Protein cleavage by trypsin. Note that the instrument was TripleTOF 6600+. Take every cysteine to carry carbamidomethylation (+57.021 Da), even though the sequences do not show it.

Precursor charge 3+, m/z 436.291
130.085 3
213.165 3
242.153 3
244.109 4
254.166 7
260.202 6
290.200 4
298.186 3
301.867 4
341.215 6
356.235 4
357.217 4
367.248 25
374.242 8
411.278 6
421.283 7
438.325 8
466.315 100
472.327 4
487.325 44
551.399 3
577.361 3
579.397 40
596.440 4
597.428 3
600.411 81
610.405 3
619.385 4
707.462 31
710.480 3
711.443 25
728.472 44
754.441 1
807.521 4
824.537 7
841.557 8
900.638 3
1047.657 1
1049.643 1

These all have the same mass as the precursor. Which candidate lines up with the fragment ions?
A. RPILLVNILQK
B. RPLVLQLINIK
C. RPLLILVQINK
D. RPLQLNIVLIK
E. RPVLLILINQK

RPLVLQLINIK, candidate B. Matched b and y fragment ions: 2 for A, 12 for B, 3 for C, 3 for D and 7 for E.

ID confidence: confident, 99%
What each peak is: 130.09 = y1-NH3; 242.15 = int(LQ); 254.17 = b2; 260.20 = y2; 290.20 = b5²⁺; 357.22 = y3-NH3; 367.25 = b3; 374.24 = y3; 421.28 = y7²⁺; 466.32 = b4; 487.33 = y4; 579.40 = b5; 600.41 = y5; 707.46 = b6; 711.44 = y6-NH3; 728.47 = y6; 824.54 = y7-NH3; 841.56 = y7